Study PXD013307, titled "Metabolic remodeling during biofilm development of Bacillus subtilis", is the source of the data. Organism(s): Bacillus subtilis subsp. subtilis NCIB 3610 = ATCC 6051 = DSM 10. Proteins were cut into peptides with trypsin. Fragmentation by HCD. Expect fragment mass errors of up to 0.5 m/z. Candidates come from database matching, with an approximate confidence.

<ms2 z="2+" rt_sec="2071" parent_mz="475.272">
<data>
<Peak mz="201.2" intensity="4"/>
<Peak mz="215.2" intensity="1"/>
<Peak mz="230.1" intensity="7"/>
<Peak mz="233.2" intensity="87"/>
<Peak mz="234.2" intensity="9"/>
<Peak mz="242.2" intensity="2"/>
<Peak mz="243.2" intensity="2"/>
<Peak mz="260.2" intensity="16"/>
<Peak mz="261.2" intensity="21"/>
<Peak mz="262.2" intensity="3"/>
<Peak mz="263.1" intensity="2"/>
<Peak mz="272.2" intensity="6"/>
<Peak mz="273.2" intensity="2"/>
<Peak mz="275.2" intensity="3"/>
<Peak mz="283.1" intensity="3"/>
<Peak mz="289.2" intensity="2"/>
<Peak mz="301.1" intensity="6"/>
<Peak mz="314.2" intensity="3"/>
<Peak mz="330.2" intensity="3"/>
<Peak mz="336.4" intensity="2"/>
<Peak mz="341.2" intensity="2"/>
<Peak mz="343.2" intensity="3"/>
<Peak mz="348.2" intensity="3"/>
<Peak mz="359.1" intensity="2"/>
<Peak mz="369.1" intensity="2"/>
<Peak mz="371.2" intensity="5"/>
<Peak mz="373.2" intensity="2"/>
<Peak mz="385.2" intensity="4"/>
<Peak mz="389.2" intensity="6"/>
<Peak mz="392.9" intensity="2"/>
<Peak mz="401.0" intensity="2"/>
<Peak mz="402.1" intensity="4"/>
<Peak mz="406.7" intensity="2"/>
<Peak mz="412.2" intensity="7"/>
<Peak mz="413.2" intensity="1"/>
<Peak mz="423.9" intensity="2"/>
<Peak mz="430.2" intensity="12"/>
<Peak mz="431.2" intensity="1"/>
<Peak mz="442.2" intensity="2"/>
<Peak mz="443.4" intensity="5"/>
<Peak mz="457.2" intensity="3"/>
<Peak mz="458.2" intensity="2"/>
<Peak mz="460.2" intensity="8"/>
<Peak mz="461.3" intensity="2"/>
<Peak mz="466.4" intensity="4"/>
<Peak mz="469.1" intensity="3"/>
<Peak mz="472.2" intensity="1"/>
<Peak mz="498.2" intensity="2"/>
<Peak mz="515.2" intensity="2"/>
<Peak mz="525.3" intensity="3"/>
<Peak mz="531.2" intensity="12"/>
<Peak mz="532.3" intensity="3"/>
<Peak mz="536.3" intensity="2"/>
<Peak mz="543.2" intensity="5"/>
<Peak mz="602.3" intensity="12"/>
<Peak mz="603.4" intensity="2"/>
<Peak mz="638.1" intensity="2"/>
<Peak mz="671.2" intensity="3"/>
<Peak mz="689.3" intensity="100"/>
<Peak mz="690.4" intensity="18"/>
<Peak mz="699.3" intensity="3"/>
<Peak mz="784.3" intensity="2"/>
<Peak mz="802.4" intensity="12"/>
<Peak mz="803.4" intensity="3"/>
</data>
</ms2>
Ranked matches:
#1 FLSAAAELK: 99%
Calculated monoisotopic mass: 948.5280 Da
Matched intensity: 65%
Cleavages seen: 7 of 8
From protein: Bifunctional homocysteine S-methyltransferase/5,10-methylenetetrahydrofolate reductase (yitJ, O06745)
Protein positions: 335-343
Protein's organism: Bacillus subtilis
Peak identities:
- 233.2: a2
- 242.2: y2-H2O
- 260.2: y2
- 261.2: b2
- 330.2: b3-H2O
- 348.2: b3
- 371.2: y3-H2O
- 389.2: y3
- 460.2: y4
- 461.3: y4 iso1
- 531.2: y5
- 532.3: y5 iso1
- 543.2: b6-H2O
- 602.3: y6
- 603.4: y6 iso1
- 689.3: y7
- 784.3: y8-H2O
- 802.4: y8